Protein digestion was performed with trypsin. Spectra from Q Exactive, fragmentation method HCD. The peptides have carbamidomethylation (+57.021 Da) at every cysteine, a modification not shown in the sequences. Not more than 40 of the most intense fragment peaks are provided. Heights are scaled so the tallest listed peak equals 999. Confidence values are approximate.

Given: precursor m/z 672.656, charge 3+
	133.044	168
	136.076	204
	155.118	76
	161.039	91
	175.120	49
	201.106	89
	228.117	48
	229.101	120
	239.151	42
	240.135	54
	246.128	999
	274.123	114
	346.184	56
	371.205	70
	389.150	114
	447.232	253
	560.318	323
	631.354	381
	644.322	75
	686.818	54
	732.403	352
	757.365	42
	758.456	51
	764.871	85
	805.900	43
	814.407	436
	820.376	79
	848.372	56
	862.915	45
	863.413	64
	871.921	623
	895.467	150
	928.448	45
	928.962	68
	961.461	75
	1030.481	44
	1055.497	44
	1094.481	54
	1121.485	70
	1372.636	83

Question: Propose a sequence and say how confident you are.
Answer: {"CIDVRPGYCYTALTNGR": 0.99}

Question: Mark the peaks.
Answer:
ion	m/z
a1	133.044
Y immonium	136.076
y1	175.120
a2	246.128
b2	274.123
y3	346.184
DVR internal	371.205
b3	389.150
y4	447.232
y5	560.318
y6	631.354
b5	644.322
y12^2	686.818
y7	732.403
y13^2	764.871
y14-NH3^2	805.900
y14^2	814.407
y15-H2O^2	862.915
y15-NH3^2	863.413
y15^2	871.921
y8	895.467
b8	961.461
y9	1055.497
b9	1121.485
y12	1372.636